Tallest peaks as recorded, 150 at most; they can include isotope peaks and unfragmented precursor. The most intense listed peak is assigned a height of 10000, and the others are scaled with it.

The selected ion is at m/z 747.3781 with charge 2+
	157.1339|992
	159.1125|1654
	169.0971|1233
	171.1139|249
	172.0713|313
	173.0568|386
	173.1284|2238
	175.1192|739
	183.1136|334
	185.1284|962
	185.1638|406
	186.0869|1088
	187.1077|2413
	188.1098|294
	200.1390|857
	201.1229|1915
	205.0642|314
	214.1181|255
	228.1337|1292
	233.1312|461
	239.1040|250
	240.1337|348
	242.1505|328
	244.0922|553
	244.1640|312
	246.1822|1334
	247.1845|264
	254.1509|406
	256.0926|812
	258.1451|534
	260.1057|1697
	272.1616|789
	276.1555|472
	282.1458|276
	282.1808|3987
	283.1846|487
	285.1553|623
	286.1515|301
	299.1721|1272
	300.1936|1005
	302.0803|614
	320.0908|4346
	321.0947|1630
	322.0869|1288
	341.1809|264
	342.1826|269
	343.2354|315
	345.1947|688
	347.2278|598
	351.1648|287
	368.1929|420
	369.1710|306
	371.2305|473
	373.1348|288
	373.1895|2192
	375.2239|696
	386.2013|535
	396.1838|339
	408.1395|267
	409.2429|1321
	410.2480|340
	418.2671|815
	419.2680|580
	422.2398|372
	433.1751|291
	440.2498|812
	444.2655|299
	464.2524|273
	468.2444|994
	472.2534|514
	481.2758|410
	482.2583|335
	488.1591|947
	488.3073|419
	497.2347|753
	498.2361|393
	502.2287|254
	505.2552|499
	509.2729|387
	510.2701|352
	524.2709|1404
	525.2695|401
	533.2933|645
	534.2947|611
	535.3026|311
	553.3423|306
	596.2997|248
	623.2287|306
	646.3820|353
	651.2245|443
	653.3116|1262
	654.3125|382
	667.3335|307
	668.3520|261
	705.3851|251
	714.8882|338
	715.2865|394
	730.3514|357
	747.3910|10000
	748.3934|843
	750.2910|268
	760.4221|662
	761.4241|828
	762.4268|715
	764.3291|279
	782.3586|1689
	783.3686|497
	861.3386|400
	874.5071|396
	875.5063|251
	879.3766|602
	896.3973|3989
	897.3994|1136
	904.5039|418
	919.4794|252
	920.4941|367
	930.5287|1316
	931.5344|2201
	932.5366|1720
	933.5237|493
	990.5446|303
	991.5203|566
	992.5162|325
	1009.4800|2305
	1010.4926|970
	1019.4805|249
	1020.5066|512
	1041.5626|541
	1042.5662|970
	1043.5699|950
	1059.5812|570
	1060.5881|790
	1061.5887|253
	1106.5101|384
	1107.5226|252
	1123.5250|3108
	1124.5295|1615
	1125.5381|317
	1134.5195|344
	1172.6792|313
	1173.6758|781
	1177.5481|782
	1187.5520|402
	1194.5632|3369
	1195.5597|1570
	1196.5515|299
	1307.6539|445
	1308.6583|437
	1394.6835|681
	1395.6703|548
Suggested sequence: VSLANLNEEDYVK
ID confidence: 99%
PTMs: none | Calculated monoisotopic mass: 1492.7409 Da | Bond coverage: 11 of 12 | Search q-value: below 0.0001 | From protein: Aminotransferase (asdA, Q1LLW3) | Location: 497-509 | Species: Cupriavidus metallidurans | Residues whose order the peaks leave open: V12-K13
Peak identities: 159.1125 is a2+, 169.0971 is b2-H2O+, 187.1077 is b2+, 188.1098 is b2+ 13C, 246.1822 is y2+, 247.1845 is y2+ 13C, 254.1509 is int SLA-H2O, 272.1616 is int SLA, 282.1808 is b3-H2O+, 283.1846 is b3-H2O+ 13C, 299.1721 is int LAN, 300.1936 is b3+, 343.2354 is a4+, 371.2305 is b4+, 373.1348 is int NEE, 386.2013 is int SLAN, 408.1395 is int EDY, 409.2429 is y3+, 410.2480 is y3+ 13C, 468.2444 is b5-NH3+, 488.1591 is int NEED, 505.2552 is y8++, 524.2709 is y4+, 525.2695 is y4+ 13C, 653.3116 is y5+, 654.3125 is y5+ 13C, 782.3586 is y6+, 783.3686 is y6+ 13C, 879.3766 is y7-NH3+, 896.3973 is y7+, 897.3994 is y7+ 13C, 1009.4800 is y8+, 1106.5101 is y9-NH3+, 1107.5226 is y9-NH3+ 13C, 1123.5250 is y9+, 1124.5295 is y9+ 13C, 1125.5381 is y9+ 13C2, 1177.5481 is y10-NH3+, 1194.5632 is y10+, 1195.5597 is y10+ 13C, 1307.6539 is y11+, 1308.6583 is y11+ 13C, 1394.6835 is y12+
Probable second peptide in the scan: DGM[+15.9949]LQGINIDATVK, 2+, precursor 745.88. Ions: 173.0568 is b2+, 320.0908 is b3+, 347.2278 is y3+, 418.2671 is y4+, 433.1751 is b4+, 533.2933 is y5+, 760.4221 is y7+, 930.5287 is y9+

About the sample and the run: The biological material was derived from Cupriavidus metallidurans CH34. Conditions of this sample: medium: Tris-buffered mineral salt medium with sodium gluconate. The digestion used trypsin. Acquisition details: instrument Orbitrap Exploris 480, fragmentation HCD.